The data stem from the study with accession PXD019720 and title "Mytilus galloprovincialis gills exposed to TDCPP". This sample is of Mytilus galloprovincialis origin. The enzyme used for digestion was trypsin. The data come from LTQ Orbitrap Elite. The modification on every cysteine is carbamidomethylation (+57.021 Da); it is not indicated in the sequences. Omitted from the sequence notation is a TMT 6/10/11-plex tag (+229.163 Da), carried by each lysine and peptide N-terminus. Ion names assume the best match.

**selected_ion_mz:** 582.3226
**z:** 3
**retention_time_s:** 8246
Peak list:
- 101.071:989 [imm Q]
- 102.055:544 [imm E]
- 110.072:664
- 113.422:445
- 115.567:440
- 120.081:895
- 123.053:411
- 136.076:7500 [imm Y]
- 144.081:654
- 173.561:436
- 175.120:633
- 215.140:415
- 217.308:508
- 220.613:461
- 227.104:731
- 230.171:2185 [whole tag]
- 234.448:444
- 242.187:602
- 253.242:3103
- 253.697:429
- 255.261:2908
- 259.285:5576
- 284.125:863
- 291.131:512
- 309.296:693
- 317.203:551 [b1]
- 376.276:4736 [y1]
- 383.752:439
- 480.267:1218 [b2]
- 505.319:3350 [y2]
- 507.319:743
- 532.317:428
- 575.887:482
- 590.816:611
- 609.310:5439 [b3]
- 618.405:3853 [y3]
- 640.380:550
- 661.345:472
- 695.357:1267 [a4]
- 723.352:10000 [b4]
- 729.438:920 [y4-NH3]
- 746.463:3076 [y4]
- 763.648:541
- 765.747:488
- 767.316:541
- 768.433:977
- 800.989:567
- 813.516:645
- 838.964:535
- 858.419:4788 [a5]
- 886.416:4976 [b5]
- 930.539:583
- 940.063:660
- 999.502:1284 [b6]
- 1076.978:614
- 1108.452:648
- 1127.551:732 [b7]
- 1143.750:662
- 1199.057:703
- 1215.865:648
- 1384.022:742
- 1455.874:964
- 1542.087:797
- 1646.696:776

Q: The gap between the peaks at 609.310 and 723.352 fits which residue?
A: A residue mass of 114.043, that of asparagine (N), matches the observed gap of 114.042.

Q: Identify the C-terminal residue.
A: Residue: lysine (K).

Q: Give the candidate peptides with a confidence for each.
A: SYENYLQLEK
How sure: 99%

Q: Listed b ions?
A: b1, b2, b3, b4, b5, b6 and b7.

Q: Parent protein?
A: Tryptophan 2,3-dioxygenase (MGAL_10B076364, A0A8B6BQB2), residues 23 to 32; number of other genes with the same peptide: 2.

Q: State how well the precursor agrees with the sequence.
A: The calculated m/z equals 582.3222; accordingly, the error equals +0.6 ppm.